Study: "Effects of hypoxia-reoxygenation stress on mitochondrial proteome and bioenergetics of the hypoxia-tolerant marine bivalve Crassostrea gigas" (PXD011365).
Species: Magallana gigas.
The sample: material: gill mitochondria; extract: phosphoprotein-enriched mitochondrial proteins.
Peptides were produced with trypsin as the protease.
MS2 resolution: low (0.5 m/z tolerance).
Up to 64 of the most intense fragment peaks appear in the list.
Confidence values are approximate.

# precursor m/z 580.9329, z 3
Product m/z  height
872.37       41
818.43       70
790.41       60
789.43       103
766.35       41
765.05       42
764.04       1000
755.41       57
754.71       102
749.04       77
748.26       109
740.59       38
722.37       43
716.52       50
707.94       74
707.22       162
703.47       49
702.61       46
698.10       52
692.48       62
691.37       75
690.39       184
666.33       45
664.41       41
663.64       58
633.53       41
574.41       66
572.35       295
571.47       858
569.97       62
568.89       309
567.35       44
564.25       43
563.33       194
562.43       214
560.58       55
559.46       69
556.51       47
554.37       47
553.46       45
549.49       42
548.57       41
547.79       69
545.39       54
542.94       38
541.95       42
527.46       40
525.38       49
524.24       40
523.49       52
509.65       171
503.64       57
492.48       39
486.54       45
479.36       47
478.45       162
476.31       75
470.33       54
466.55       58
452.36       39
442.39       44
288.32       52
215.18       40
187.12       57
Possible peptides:
#1 DVIM(+15.99)ESDKDSEELSK 99%
Modified residues: oxidation on M4
Formula: C70H117N17O32S
Calculated monoisotopic mass: 1739.7771 Da
Bond coverage: 5 of 14
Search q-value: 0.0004
Precursor neutral mass: 1739.777 Da
Residues whose order the peaks leave open: D1-V2, M4-S10, E12-L13, S14-K15
Peaks accounted for: 764.04 y13²⁺; 568.89 b10²⁺; 509.65 y13³⁺; 707.22 y12²⁺; 754.71 b13²⁺; 476.31 y4; 187.12 a2; 215.18 b2